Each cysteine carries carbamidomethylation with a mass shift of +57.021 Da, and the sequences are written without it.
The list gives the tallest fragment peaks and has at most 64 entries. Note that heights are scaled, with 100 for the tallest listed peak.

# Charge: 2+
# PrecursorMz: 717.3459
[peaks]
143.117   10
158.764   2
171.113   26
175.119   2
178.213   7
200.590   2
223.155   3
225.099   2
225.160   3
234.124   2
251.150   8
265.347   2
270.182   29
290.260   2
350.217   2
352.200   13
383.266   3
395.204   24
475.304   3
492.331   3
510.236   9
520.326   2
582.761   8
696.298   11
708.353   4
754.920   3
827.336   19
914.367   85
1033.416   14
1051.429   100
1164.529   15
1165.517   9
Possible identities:
1. AVVLHSMADDYGR (prob. 99%)
Modifications: none; Chemical formula: C61H96N18O20S; Precursor error: +0.2 ppm; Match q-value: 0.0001; Protein match: Superoxide dismutase [Cu-Zn] (LOC113504501, A0A7E5WPN0); Organism: Trichoplusia ni; Order taken from the database: A1-V2, A8-D9, Y11-G12
Assignments:
y1 175.119
y3 395.204
y4 510.236
y6 696.298
y7 827.336
y8 914.367
y9 1051.429
y10^2 582.761
b2 171.113
b3 270.182
b4 383.266
b5 520.326
y9-H2O 1033.416
a2 143.117
a5 492.331
int LH-CO 223.155
int HS 225.099
int LH 251.150
int VLH 350.217

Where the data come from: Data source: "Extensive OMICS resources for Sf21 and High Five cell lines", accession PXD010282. Organisms in this study: Spodoptera frugiperda and Trichoplusia ni. The sample: strain: High Five; material: cells; extract: tryptic peptides, high pH reversed-phase prefractionated; method: MaxQuant Andromeda peak list, HCD FTMS. Enzyme used for proteolysis: trypsin. Fragment peaks have been charge-reduced to 1+ wherever their charge could be determined.